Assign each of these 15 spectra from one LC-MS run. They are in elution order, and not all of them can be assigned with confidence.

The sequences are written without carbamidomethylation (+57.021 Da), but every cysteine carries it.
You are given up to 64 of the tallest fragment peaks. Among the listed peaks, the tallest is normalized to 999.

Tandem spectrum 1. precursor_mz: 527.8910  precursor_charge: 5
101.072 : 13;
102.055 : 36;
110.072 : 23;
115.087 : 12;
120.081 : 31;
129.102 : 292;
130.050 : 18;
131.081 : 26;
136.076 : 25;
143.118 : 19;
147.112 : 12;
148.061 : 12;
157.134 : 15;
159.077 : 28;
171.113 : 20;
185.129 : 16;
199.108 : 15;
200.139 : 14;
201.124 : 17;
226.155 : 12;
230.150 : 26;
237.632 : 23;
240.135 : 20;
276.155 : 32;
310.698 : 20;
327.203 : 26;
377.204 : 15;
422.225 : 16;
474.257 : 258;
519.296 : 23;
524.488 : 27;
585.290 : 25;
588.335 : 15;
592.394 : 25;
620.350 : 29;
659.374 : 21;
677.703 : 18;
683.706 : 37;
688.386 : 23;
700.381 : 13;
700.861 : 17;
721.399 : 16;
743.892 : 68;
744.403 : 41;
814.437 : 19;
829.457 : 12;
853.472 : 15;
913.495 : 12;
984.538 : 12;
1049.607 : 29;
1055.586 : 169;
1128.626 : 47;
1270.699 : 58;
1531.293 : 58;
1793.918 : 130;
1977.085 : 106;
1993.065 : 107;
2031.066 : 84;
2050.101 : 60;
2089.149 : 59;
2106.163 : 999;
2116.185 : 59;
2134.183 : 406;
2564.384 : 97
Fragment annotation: 148.061 [y1 +E], 276.155 [y2 +K], 377.204 [y3 +T], 474.257 [y4 +P], 237.632 [y4++], 688.386 [y6 +TL], 2564.384 [y22], 159.077 [b2 +AS], 853.472 [b15++], 683.706 [b18+++ +KNT], 721.399 [b19+++ +L], 130.050 [y1-H2O], 913.495 [y8-NH3], 2031.066 [b18-H2O], 131.081 [a2], 524.488 [precursor-NH3^5], 101.072 [immonium Q], 102.055 [immonium E], 120.081 [immonium F]
Candidates: {"ASFDKAKLKKTETQEKNTLPTKE": "90%"}
Bonds covered: 9 of 22 | Order not fixed by the main ion series: F3-E15, K16-N17

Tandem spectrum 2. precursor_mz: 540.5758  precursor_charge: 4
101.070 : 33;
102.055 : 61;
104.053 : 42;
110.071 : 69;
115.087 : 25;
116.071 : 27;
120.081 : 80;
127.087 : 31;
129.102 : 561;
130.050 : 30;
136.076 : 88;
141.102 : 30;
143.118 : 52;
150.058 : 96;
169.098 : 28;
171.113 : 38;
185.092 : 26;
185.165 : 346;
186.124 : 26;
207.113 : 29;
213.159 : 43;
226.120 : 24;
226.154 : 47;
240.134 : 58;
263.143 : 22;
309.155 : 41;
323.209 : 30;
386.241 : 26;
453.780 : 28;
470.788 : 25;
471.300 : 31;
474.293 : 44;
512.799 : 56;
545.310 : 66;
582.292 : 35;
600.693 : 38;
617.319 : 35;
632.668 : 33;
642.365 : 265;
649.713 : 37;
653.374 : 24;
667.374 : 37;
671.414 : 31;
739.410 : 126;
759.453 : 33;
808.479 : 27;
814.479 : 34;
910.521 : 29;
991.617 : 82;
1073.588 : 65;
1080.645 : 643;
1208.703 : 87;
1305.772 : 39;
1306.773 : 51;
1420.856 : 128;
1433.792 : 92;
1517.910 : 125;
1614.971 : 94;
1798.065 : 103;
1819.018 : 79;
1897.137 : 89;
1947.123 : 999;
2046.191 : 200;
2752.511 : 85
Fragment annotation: 150.058 [y1 +M], 263.143 [y2 +L], 545.310 [y5 +PKG], 642.365 [y6 +P], 739.410 [y7 +P], 1433.792 [y15], 1819.018 [y18 +EKK], 1947.123 [y19 +K], 649.713 [y19+++], 2046.191 [y20 +V], 213.159 [b2 +LV], 323.209 [b8+++], 1420.856 [b14], 474.293 [b14+++], 1517.910 [b15 +P], 759.453 [b15++], 1614.971 [b16 +P], 1897.137 [b19 +PKG], 185.165 [a2], 143.118 [int. GL-CO], 171.113 [int. GL], 186.124 [int. GK], 226.154 [int. PK], 309.155 [int. PGGP], 386.241 [int. KEK], 101.070 [immonium Q], 102.055 [immonium E], 104.053 [immonium M]
Candidates: {"LVKEKKLQGKGPGGPPPKGLM": "99%"}
Bonds covered: 10 of 20 | Order not fixed by the main ion series: E4-K6, L7-Q8, G9-G14, P17-G19

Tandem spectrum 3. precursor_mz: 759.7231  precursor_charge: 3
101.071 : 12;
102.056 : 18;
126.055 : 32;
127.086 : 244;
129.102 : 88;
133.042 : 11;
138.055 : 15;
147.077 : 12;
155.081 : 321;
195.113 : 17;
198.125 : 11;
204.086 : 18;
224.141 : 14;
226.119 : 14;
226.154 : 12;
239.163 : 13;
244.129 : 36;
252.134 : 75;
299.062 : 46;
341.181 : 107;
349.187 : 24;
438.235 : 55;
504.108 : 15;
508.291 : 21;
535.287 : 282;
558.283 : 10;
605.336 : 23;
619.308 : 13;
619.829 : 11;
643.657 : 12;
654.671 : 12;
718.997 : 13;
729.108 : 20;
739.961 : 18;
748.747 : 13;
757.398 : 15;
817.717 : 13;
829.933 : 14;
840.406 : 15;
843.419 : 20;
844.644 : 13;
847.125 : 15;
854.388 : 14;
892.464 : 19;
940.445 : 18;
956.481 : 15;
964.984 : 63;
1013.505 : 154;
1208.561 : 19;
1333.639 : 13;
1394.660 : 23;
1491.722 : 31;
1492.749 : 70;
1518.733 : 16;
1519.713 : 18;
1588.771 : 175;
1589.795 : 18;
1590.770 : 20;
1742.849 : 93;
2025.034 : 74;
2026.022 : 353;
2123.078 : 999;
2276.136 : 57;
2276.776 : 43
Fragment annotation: 147.077 [y1 +Q], 244.129 [y2 +P], 341.181 [y3 +P], 438.235 [y4 +P], 535.287 [y5 +P], 1518.733 [y15], 964.984 [y19++], 2026.022 [y20 +P], 1013.505 [y20++], 2123.078 [y21 +P], 155.081 [b2 +GP], 252.134 [b3 +P], 349.187 [b4 +P], 226.119 [y2-H2O], 956.481 [y19-NH3++], 1588.771 [b17-NH3], 127.086 [a2], 224.141 [a3], 195.113 [int. PP], 226.154 [int. KP], 508.291 [int. PPQGK], 605.336 [int. PPPQGK], 101.071 [immonium Q]
Candidates: {"GPPPPQGKPQGPPQQGGHPPPPQ": "90%"}
Bonds covered: 9 of 22 | Order not fixed by the main ion series: G1-P2, P5-K8, P9-H18

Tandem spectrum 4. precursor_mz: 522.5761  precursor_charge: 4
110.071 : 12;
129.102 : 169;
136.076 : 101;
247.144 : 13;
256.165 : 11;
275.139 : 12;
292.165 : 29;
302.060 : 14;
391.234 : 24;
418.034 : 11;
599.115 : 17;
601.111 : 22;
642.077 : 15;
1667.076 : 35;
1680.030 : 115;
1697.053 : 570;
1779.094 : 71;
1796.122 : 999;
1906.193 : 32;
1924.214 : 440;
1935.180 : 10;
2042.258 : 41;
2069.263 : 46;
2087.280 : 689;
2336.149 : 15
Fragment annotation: 1697.053 [y14], 1796.122 [y15 +V], 1924.214 [y16 +K], 642.077 [y16+++], 292.165 [b2 +YK], 391.234 [b3 +V], 1680.030 [y14-NH3], 1779.094 [y15-NH3], 1906.193 [y16-H2O], 275.139 [b2-NH3], 2087.280 [precursor], 136.076 [immonium Y]
Candidates: {"YKVPLIRKKSLRRTLSE": "60%", "another sequence or form": "40%"}

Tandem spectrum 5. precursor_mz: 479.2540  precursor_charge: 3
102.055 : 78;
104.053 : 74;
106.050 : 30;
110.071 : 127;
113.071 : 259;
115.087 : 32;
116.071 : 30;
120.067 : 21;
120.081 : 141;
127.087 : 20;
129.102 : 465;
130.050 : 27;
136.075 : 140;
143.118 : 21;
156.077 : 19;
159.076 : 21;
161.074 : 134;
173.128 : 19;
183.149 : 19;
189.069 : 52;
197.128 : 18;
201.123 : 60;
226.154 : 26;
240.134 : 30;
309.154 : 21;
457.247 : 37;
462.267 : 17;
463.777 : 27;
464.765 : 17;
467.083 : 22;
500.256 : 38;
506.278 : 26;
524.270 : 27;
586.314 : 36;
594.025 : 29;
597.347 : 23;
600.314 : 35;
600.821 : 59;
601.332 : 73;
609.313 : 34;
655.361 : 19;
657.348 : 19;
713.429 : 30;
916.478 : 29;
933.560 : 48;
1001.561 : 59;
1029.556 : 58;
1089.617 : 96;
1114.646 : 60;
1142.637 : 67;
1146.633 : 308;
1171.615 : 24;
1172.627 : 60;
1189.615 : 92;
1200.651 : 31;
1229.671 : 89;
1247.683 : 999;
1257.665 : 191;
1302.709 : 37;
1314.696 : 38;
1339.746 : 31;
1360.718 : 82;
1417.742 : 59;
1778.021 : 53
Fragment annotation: 106.050 [y1 +S], 713.429 [y6], 463.777 [y8++ +GR], 1089.617 [y9 +Y], 1146.633 [y10 +G], 1247.683 [y11 +T], 189.069 [b2 +GM], 609.313 [b11++], 201.123 [y2-H2O], 1229.671 [y11-H2O], 1360.718 [y12-H2O], 600.314 [b11-H2O++], 657.348 [b12-NH3++], 161.074 [a2], 159.076 [int. TG], 104.053 [immonium M], 136.075 [immonium Y]
Candidates: {"GMTGYGRPRQIIS": "99%"}
Bonds covered: 7 of 12 | Order not fixed by the main ion series: G1-M2, G6-R7, P8-I11

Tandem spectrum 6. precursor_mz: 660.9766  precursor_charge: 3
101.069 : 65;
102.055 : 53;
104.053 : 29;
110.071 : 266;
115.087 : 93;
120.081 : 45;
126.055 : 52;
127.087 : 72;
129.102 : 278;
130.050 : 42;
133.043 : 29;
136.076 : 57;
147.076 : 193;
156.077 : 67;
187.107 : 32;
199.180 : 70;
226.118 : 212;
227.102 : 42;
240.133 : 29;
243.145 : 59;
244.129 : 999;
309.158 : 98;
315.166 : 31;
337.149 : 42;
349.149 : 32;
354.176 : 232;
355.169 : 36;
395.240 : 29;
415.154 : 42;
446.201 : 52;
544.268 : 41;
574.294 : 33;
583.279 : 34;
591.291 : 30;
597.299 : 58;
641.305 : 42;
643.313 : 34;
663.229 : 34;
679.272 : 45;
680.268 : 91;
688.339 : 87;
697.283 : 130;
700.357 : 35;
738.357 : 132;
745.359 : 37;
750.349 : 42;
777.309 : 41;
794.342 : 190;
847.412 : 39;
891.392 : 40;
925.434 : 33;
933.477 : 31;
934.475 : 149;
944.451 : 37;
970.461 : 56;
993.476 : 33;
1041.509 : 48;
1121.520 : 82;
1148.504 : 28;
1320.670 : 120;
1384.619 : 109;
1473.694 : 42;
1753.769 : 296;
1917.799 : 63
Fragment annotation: 147.076 [y1 +Q], 244.129 [y2 +P], 597.299 [y5 +PQQ], 993.476 [y10], 415.154 [b4], 697.283 [b7 +PQG], 794.342 [b8 +P], 891.392 [b9 +P], 1384.619 [b15], 130.050 [y1-NH3], 226.118 [y2-H2O], 227.102 [y2-NH3], 354.176 [y3-H2O], 679.272 [b7-H2O], 680.268 [b7-NH3], 777.309 [b8-NH3], 102.055 [a1], 574.294 [int. PQGPPP], 101.069 [immonium Q]
Candidates: {"EGNNPQGPPPPAGGNPQQPQ": "90%"}
Bonds covered: 8 of 19 | Order not fixed by the main ion series: E1-N4, P5-G7, P11-N15, P16-Q18

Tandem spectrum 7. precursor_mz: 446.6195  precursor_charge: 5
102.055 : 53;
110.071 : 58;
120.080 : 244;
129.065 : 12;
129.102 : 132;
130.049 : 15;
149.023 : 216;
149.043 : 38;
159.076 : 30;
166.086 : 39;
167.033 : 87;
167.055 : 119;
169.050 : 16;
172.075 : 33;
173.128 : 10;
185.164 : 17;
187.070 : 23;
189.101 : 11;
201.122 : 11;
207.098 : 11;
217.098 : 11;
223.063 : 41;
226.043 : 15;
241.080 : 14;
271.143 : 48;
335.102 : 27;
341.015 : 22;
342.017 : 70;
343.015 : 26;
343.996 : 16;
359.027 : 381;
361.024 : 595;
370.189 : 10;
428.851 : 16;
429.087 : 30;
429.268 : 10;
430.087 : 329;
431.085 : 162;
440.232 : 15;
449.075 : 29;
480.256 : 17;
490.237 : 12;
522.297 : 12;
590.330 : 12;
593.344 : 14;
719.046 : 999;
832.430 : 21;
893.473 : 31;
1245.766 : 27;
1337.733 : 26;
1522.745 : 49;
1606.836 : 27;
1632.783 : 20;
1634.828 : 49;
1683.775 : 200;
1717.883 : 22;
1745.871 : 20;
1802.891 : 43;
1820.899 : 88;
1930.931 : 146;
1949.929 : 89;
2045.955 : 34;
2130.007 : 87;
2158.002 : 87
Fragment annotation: 166.086 [y1 +F], 187.070 [b2 +DA], 1634.828 [b14], 1820.899 [b16 +GE], 1949.929 [b17 +E], 1802.891 [b16-H2O], 2045.955 [b18-H2O], 159.076 [a2], 1606.836 [a14], 102.055 [immonium E], 110.071 [immonium H], 120.080 [immonium F]
Candidates: {"DAHKSEVAHRFKDLGEENF": "90%"}
Bonds covered: 5 of 18 | Order not fixed by the main ion series: D1-A2, H3-L14, G15-E16

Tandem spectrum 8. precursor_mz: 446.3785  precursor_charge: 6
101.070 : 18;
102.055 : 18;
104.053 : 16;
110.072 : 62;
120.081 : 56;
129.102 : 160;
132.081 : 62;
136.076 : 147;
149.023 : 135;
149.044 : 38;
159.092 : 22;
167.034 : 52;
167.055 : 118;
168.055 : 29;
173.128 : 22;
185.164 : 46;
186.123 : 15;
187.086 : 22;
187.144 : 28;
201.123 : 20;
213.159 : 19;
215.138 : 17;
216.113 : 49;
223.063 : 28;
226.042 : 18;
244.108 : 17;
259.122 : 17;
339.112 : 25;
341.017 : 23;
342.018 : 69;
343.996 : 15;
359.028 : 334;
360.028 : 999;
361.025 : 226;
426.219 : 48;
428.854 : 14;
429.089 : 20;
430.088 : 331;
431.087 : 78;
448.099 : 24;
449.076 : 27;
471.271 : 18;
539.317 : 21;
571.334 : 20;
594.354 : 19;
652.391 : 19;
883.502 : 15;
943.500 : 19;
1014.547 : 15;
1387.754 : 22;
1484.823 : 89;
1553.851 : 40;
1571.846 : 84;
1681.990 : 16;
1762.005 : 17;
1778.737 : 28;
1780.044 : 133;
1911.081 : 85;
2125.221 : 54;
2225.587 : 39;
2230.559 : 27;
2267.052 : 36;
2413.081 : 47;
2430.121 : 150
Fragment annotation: 426.219 [y3 +HRN], 652.391 [y5 +II], 943.500 [y7 +YQ], 1014.547 [y8 +A], 2267.052 [y18], 2430.121 [y19 +Y], 244.108 [b2 +GW], 2413.081 [y19-NH3], 216.113 [a2], 101.070 [immonium Q], 110.072 [immonium H], 136.076 [immonium Y], 159.092 [immonium W]
Candidates: {"GWYNYRHQADACHAYQIIHRN": "90%"}
Bonds covered: 6 of 20 | Order not fixed by the main ion series: G1-W2, N4-H13, Y15-Q16, H19-N21

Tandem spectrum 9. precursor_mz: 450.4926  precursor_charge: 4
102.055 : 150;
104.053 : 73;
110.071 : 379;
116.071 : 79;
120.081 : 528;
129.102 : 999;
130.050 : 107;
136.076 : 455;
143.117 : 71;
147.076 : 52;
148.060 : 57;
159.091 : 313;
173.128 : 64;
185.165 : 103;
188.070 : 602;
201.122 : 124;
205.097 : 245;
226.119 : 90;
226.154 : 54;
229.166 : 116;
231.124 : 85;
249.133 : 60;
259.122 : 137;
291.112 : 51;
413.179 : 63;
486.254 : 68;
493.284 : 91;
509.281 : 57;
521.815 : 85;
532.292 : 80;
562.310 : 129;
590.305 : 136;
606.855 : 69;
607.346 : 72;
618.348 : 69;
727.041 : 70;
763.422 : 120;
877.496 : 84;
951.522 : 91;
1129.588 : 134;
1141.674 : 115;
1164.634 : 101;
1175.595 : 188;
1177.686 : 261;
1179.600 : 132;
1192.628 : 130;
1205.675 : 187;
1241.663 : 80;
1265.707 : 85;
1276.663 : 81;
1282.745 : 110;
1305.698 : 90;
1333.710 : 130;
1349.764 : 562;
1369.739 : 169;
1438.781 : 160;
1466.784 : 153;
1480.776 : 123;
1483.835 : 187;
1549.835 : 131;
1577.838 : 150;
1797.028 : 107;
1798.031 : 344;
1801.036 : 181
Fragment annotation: 205.097 [y1 +W], 1192.628 [y9], 493.284 [b4], 1369.739 [b11], 1466.784 [b12 +P], 532.292 [b13+++ +Q], 413.179 [y3-NH3], 1175.595 [y9-NH3], 249.133 [b2-NH3], 590.305 [b5-NH3], 1205.675 [b10-NH3], 1577.838 [b13-NH3], 763.422 [int. PARKYF], 110.071 [immonium H], 120.081 [immonium F], 136.076 [immonium Y], 159.091 [immonium W]
Candidates: {"KHNLNPARKYFPQW": "90%"}
Bonds covered: 5 of 13 | Order not fixed by the main ion series: K1-L4, P6-F11

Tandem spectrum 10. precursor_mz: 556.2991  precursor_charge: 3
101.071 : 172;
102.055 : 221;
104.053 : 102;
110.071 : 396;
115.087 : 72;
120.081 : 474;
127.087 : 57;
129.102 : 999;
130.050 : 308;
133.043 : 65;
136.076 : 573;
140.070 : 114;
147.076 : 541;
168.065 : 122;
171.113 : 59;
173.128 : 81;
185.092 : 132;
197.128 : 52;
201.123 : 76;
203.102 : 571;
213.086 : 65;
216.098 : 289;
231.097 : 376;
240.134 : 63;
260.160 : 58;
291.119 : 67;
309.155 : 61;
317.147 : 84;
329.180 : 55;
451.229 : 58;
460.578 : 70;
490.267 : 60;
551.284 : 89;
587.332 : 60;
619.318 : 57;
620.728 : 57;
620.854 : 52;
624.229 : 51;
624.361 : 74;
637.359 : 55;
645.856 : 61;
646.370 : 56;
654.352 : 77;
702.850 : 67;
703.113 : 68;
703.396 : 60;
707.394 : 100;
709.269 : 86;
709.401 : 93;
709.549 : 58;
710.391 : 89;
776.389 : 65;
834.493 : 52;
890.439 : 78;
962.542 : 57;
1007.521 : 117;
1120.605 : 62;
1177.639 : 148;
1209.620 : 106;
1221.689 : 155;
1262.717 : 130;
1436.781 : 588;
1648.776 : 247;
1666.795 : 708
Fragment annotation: 147.076 [y1 +Q], 260.160 [y2 +L], 1221.689 [y11], 1436.781 [y13 +SQ], 231.097 [b2 +TE], 130.050 [y1-NH3], 962.542 [y9-H2O], 213.086 [b2-H2O], 203.102 [a2], 329.180 [int. SQL], 101.071 [immonium Q], 102.055 [immonium E], 110.071 [immonium H]
Candidates: {"TESQLQEGKHVIGLQ": "90%"}
Bonds covered: 4 of 14 | Order not fixed by the main ion series: T1-E2, S3-Q4, L5-G13

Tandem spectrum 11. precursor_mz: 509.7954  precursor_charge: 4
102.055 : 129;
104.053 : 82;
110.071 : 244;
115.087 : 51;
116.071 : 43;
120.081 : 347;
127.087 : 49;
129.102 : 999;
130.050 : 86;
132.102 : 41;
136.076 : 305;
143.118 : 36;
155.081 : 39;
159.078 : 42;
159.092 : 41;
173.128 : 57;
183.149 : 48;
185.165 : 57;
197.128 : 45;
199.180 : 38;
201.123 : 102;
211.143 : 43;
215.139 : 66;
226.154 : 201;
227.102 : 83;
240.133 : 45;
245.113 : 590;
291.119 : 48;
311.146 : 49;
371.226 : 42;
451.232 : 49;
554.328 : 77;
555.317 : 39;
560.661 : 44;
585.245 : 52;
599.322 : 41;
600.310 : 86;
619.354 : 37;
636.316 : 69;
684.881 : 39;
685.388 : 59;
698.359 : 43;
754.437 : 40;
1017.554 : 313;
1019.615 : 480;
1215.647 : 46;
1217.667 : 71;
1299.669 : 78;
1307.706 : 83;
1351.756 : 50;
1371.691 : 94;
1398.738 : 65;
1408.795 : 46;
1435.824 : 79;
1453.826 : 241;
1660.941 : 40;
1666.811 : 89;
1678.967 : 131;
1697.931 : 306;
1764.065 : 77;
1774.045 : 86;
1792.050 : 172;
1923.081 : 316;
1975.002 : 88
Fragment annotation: 245.113 [y2 +PE], 1697.931 [y15], 1923.081 [y17 +PK], 211.143 [b2 +LP], 1792.050 [b16], 130.050 [y1-H2O], 227.102 [y2-H2O], 1453.826 [y13-H2O], 1774.045 [b16-H2O], 183.149 [a2], 1764.065 [a16], 371.226 [int. KEL], 102.055 [immonium E]
Candidates: {"LPKPEKSLAKVEKELTPE": "60%", "another sequence or form": "40%"}

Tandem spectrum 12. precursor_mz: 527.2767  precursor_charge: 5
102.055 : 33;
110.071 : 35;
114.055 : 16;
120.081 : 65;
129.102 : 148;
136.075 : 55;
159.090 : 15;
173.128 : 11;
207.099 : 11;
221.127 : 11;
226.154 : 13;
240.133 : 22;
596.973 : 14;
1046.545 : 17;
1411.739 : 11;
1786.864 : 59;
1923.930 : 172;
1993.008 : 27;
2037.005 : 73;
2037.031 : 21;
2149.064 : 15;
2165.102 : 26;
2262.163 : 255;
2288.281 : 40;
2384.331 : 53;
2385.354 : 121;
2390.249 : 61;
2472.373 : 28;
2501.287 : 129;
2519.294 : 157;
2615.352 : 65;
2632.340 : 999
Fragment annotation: 1786.864 [y14], 1923.930 [y15 +H], 2037.031 [y16 +L], 2165.102 [y17 +K], 2262.163 [y18 +P], 2390.249 [y19 +K], 2519.294 [y20 +E], 114.055 [b1 +(ac)-A], 2501.287 [b20], 2632.340 [precursor], 102.055 [immonium E], 110.071 [immonium H], 120.081 [immonium F], 136.075 [immonium Y], 159.090 [immonium W]
Candidates: {"(ac)-AEKPKLHYFNARGRMESTRWL": "90%"}
Bonds covered: 8 of 20 | Order not fixed by the main ion series: Y8-W20

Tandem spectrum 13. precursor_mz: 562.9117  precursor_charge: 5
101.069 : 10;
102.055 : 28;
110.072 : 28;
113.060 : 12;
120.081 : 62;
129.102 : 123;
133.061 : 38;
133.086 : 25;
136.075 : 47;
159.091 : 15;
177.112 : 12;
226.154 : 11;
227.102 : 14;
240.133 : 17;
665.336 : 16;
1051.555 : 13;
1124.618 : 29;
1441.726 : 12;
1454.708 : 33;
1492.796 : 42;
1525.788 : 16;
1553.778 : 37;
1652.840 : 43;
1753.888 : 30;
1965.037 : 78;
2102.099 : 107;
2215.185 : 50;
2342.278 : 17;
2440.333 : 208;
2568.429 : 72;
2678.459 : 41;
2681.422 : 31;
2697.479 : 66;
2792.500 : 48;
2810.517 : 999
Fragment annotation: 1965.037 [y16], 2102.099 [y17 +H], 1051.555 [y17++], 2215.185 [y18 +L], 2440.333 [y20 +PK], 2568.429 [y21 +K], 2697.479 [y22 +E], 2810.517 [precursor], 102.055 [immonium E], 110.072 [immonium H], 136.075 [immonium Y], 159.091 [immonium W]
Candidates: {"(ac)-AEKPKLHYSNIRGRMESIRWLLA": "90%"}
Bonds covered: 6 of 22 | Order not fixed by the main ion series: P4-K5, Y8-A23

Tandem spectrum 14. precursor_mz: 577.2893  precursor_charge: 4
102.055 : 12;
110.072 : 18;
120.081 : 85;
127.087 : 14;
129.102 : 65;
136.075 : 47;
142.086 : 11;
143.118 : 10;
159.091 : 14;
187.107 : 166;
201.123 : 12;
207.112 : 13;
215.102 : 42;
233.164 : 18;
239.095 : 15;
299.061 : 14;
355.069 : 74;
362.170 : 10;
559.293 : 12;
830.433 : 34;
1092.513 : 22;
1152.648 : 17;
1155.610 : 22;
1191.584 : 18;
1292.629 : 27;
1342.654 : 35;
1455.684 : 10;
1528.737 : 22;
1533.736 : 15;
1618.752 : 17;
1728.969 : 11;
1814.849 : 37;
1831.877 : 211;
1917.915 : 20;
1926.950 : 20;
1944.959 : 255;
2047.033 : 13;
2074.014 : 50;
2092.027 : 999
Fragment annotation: 559.293 [y5], 1092.513 [y9], 1191.584 [y10 +V], 1292.629 [y11 +T], 1455.684 [y12 +Y], 1618.752 [y13 +Y], 1831.877 [y15 +GR], 1944.959 [y16 +I], 2092.027 [y17 +F], 215.102 [b2 +DV], 362.170 [b3 +F], 1814.849 [y15-NH3], 1926.950 [y16-H2O], 2074.014 [y17-H2O], 187.107 [a2], 201.123 [int. TV], 120.081 [immonium F], 136.075 [immonium Y]
Candidates: {"DVFIGRYYTVFDRDNNRVG": "99%"}
Bonds covered: 9 of 18 | Order not fixed by the main ion series: D1-V2, G5-R6, F11-D14, N15-G19

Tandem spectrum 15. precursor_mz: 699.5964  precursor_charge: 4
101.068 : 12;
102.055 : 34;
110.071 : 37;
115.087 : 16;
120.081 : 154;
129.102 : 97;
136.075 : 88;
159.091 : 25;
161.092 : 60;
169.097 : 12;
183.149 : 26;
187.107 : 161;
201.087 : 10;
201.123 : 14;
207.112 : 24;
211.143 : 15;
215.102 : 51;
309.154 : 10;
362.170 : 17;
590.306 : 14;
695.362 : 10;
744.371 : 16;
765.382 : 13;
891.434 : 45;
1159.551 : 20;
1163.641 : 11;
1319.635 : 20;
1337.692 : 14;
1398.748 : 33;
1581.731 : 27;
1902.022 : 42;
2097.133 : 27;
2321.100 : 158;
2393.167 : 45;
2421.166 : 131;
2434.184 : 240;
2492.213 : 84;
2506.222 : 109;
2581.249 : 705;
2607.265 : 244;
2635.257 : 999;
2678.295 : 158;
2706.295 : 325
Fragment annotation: 161.092 [y2 +AA], 1319.635 [y12], 1581.731 [y14 +FD], 891.434 [y16++ +TV], 2321.100 [y20], 2434.184 [y21 +I], 2581.249 [y22 +F], 215.102 [b2 +DV], 362.170 [b3 +F], 744.371 [b18+++], 2506.222 [b21 +GFA], 2635.257 [b22 +E], 2706.295 [b23 +A], 187.107 [a2], 2607.265 [a22], 2678.295 [a23], 201.087 [int. AE], 201.123 [int. TV], 102.055 [immonium E], 120.081 [immonium F], 136.075 [immonium Y]
Candidates: {"DVFIGRYYTVFDRDNNRVGFAEAA": "90%"}
Bonds covered: 10 of 23 | Order not fixed by the main ion series: D1-V2, G5-Y8, T9-V10, F11-D12, R13-V18, G19-A21

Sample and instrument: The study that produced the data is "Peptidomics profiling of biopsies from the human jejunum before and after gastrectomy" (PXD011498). Sample species: Homo sapiens. The study asks whether the peptide hormone content of the human jejunum changes after total gastrectomy, which could explain the raised plasma GLP-1 and PYY seen after surgery. Jejunal biopsies taken at surgery were compared with endoscopic biopsies from the same site after surgery, using intact-peptide LC-MS/MS. Conditions of this sample: material: jejunum biopsy tissue; extract: peptides, guanidine HCl homogenate, acetonitrile precipitation, HLB solid phase extraction, reduced and alkylated. Note that the peptides were measured with no protease digestion. Spectrometer: Q Exactive.